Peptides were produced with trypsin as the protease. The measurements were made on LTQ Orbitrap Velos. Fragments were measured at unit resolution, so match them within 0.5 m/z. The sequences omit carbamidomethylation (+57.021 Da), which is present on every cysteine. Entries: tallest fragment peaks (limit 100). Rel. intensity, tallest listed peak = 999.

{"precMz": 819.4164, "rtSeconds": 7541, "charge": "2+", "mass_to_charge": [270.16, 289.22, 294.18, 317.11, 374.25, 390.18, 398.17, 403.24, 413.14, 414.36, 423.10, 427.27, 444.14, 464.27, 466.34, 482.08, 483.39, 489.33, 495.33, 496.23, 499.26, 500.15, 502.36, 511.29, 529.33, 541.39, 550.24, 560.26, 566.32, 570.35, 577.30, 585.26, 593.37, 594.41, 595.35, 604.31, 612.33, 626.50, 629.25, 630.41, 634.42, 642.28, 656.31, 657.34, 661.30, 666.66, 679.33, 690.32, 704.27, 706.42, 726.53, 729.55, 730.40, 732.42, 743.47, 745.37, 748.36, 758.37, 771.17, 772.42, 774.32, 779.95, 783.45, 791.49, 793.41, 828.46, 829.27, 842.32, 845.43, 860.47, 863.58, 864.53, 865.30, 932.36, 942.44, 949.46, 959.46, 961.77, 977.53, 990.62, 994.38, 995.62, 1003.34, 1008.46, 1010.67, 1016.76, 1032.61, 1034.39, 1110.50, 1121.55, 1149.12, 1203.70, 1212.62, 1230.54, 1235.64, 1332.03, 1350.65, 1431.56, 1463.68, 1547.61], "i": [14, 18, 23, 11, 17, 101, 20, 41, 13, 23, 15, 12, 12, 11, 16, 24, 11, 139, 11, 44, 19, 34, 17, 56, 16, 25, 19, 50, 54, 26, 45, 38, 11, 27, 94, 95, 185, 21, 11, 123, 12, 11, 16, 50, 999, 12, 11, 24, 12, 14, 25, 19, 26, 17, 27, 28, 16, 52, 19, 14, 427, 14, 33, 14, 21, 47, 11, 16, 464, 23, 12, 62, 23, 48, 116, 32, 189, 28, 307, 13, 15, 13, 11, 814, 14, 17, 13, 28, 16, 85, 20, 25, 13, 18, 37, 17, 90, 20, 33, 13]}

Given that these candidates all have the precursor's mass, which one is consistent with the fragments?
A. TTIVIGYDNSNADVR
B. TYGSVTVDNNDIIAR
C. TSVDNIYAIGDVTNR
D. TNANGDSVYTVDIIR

The answer is C, TSVDNIYAIGDVTNR. The b and y ions that match come to 8 for A, 1 for B, 20 for C and 3 for D.

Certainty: firm, 99%
Peak annotations: 661.30: y6 | 1008.46: y9 | 845.43: y8 | 774.32: y7 | 977.53: b9 | 959.46: b9-H2O | 612.33: b6-H2O | 489.33: y4 | 630.41: b6 | 390.18: y3 | 604.31: y5 | 1350.65: y12 | 1121.55: y10 | 864.53: b8 | 828.46: y8-NH3 | 403.24: b4 | 1235.64: y11 | 500.15: b5-NH3 | 1463.68: b14 | 949.46: a9 | 1034.39: b10 | 793.41: b7 | 829.27: y8-NH3 M+1